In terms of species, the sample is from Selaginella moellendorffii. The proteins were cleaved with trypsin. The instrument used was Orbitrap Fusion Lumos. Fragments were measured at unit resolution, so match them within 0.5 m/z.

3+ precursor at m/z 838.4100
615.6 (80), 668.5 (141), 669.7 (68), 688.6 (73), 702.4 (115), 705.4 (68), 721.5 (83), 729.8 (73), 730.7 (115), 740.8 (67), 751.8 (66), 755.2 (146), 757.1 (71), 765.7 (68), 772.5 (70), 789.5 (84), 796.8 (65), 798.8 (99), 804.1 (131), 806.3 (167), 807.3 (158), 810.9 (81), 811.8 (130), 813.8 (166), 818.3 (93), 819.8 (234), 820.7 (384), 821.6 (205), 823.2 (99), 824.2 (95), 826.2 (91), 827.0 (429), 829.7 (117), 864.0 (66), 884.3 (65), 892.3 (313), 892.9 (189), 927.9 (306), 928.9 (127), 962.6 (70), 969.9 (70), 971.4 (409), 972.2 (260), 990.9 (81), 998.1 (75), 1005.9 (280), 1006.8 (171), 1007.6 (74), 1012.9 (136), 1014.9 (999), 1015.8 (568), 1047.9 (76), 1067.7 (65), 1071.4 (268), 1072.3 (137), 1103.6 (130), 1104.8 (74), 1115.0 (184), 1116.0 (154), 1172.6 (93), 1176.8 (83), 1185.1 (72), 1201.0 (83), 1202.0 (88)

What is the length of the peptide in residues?
Length: 25 residues.

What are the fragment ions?
892.3 = y17(2+) | 927.9 = y18(2+) | 971.4 = y19(2+) | 1014.9 = y20(2+) | 1071.4 = y21(2+) | 705.4 = b15(2+) | 755.2 = b16(2+) | 819.8 = b17(2+)

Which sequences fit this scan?
LGDSLSSAGDVAHQAVEEQQSLGSK
Probability: 0.99